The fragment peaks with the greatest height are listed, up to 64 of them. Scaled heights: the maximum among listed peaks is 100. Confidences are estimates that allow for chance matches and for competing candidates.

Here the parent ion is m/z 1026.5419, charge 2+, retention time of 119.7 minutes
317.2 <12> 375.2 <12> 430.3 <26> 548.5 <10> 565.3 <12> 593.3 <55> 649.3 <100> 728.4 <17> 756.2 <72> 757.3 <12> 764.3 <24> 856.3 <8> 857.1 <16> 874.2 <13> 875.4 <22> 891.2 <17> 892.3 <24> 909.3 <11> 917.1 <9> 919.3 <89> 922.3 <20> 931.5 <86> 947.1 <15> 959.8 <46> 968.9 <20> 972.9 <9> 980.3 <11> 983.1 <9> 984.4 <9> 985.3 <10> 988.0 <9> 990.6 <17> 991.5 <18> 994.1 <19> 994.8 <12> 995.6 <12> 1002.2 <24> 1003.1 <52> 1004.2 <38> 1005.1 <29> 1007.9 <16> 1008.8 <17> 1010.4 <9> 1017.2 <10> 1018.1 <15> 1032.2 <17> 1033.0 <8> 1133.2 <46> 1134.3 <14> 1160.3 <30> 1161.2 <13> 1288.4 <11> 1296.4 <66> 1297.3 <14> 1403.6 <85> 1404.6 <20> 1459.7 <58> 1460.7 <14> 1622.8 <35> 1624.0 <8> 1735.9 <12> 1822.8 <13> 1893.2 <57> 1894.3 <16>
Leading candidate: [TMT6plex]-SLYYYIQQDTK[TMT6plex]GD [0.99]
Precursor mass error: +3.7 ppm
Explained intensity: 61%
Bonds covered: 12 of 12
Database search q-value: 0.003
Precursor neutral mass: 2051.069 Da
Specificity: one end was not made by the enzyme
Order not fixed by the main ion series: none
Peak labels: 548.5 y3+ | 649.3 y4+ | 764.3 y5+ | 892.3 y6+ | 1133.2 y8+ | 1296.4 y9+ | 1459.7 y10+ | 1622.8 y11+ | 1735.9 y12+ | 317.2 b1+ | 430.3 b2+ | 593.3 b3+ | 756.2 b4+ | 919.3 b5+ | 1032.2 b6+ | 1288.4 b8+ | 1403.6 b9+ | 931.5 b11++ | 959.8 b12++ | 875.4 y6-NH3+ | 565.3 a3+ | 728.4 a4+ | 757.3 b4+ M+1 | 1134.3 y8+ M+1 | 1297.3 y9+ M+1 | 1404.6 b9+ M+1 | 1460.7 y10+ M+1

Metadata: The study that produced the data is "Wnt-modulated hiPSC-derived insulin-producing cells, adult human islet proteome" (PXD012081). The analysed material came from Homo sapiens. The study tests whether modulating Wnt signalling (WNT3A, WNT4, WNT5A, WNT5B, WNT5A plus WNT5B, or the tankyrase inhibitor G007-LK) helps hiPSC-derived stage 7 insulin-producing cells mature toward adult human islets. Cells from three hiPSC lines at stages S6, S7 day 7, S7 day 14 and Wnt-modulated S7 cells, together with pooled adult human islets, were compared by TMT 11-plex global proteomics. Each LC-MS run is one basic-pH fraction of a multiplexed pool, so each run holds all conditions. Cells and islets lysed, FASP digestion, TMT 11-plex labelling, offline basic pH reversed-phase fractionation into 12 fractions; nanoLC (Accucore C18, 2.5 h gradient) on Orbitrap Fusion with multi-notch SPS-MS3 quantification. Sample details: run type: fraction series; material: hiPSC-derived pancreatic endocrine cells and adult pancreatic islets (mixed in TMT pool); extract: basic pH reversed-phase peptide fraction. Peptides were generated by digestion with trypsin. Spectra from Orbitrap Fusion, fragmentation method CID. Fragment m/z values are accurate only to about 0.5.